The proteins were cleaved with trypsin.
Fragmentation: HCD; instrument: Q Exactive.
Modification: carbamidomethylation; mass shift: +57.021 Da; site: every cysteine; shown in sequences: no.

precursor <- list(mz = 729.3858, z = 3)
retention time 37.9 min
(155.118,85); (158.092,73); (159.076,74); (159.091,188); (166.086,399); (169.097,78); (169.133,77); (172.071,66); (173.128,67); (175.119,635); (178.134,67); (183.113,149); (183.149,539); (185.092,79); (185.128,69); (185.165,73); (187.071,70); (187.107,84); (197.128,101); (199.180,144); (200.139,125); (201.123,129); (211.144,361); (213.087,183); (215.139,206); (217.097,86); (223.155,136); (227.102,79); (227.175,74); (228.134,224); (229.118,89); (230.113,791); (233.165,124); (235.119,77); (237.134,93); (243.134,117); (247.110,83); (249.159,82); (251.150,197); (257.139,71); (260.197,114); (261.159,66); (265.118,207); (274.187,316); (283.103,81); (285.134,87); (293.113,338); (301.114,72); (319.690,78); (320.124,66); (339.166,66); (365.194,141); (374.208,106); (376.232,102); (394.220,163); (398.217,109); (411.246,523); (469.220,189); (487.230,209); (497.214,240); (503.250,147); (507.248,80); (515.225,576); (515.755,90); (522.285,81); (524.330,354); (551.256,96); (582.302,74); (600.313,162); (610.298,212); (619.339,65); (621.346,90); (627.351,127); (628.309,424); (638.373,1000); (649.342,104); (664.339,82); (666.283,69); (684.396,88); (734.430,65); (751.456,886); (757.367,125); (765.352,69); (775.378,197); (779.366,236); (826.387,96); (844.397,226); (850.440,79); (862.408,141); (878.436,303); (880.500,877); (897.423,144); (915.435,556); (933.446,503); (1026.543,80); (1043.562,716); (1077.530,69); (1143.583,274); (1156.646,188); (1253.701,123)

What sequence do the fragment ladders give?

Charge 3+ and m/z 729.3858 put the neutral mass of the precursor at 2185.136 Da.

Here is the y series, read from the C-terminus and starting from water plus a proton (19.018):
y1 175.119: +156.101 = R
y2 274.187: +99.068 = V
y3 411.246: +137.059 = H
y4 524.330: +113.084 = L/I
y5 638.373: +114.043 = N
y6 751.456: +113.083 = L/I
y7 880.500: +129.044 = E
y8 1043.562: +163.062 = Y
y9 1156.646: +113.084 = L/I
y10 1253.701: +97.055 = P
Step from the last y ion to MH+: 932.44 = an unread stretch

Reading from the N-terminal end, the b series starts at a proton (1.007):
b(n) 515.225: +514.218 = an unread stretch
b(n) 628.309: +113.084 = L/I
b(n) 775.378: +147.069 = F
b(n) 862.408: +87.030 = S
b(n) 933.446: +71.038 = A
b(n) 1143.583: +210.137 = a mass that would fit L/I + P

Putting the steps together: <514.218>LFSAPLYELNLHVR. This is not a full sequence. Mass does not tell L from I, so L stands for either.

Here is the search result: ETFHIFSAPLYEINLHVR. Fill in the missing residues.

Gap 514.218 -> ETFH (514.218)
Peptide mass: 2185.132 Da (calculated).

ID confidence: very high, 99%
Peaks accounted for: 175.119 = y1, 274.187 = y2, 411.246 = y3, 524.330 = y4, 638.373 = y5, 319.690 = y5^2, 751.456 = y6, 376.232 = y6^2, 880.500 = y7, 1043.562 = y8, 522.285 = y8^2, 1156.646 = y9, 1253.701 = y10, 627.351 = y10^2, 515.225 = b4, 628.309 = b5, 775.378 = b6, 862.408 = b7, 933.446 = b8, 515.755 = b9^2, 1143.583 = b10, 158.092 = y1-17, 394.220 = y3-17, 621.346 = y5-17, 734.430 = y6-17, 1026.543 = y8-17, 213.087 = b2-18, 497.214 = b4-18, 610.298 = b5-18, 757.367 = b6-18, 844.397 = b7-18, 915.435 = b8-18, 487.230 = a4, 600.313 = a5, 159.076 = internal SA, 169.097 = internal AP, 183.149 = internal PL-28, 200.139 = internal IN-28, 211.144 = internal PL, 215.139 = internal EI-28, 223.155 = internal HI-28, 228.134 = internal IN, 233.165 = internal IF-28, 237.134 = internal HV, 243.134 = internal EI, 251.150 = internal HI, 257.139 = internal FH-28, 261.159 = internal IF, 265.118 = internal YE-28, 285.134 = internal FH, 293.113 = internal YE, 365.194 = internal NLH, 374.208 = internal PLY, 398.217 = internal FHI, 503.250 = internal PLYE